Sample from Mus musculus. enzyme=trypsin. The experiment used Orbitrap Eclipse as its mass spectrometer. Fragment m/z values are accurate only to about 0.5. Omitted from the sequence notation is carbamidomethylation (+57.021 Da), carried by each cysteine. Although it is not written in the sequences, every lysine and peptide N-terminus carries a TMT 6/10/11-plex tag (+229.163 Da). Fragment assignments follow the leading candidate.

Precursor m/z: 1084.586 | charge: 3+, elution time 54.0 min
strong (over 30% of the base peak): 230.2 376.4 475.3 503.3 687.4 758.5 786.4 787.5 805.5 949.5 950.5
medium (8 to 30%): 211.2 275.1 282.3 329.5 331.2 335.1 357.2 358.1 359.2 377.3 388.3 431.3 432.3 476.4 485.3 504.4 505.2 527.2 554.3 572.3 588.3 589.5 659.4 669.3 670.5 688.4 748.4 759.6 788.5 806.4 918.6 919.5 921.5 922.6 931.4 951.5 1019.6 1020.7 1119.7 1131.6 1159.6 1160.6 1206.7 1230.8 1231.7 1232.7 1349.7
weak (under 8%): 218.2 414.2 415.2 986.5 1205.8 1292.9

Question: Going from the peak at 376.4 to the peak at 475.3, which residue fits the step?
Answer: A gap of 98.9 fits valine (V), residue mass 99.1.

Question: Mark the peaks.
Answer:
- b_1, 331.2
- y_1, 376.4
- y_1 isotope, 377.3
- b_2-H2O, 414.2
- b_2, 432.3
- y_2, 475.3
- y_2 isotope, 476.4
- b_3-H2O, 485.3
- b_3, 503.3
- b_3 isotope, 504.4
- a_4, 572.3
- y_3, 588.3
- a_5, 659.4
- b_5-H2O, 669.3
- b_5-H2O isotope, 670.5
- b_5, 687.4
- b_5 isotope, 688.4
- y_4, 748.4
- a_6, 758.5
- b_6, 786.4
- b_6 isotope, 787.5
- y_5, 805.5
- y_5 isotope, 806.4
- y_6, 918.6
- a_7, 921.5
- b_7, 949.5
- b_7 isotope, 950.5
- y_7, 1019.6
- a_9, 1131.6
- b_9, 1159.6
- b_9 isotope, 1160.6
- y_9, 1205.8
- b_10, 1230.8
- y_10, 1292.9
- y_11, 1349.7

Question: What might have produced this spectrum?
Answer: TTAPSVYPLAPVCGGTTGSSVTLGCLVK, probability 99%

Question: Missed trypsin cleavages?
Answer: It has none.

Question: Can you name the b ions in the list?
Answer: b1, b2, b3, b5, b6, b7, b9 and b10.

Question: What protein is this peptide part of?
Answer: Ig-like domain-containing protein (Q9D8L4), residues 141 to 168 (shared; other genes: 5).

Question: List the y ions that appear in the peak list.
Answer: y1, y2, y3, y4, y5, y6, y7, y9, y10 and y11.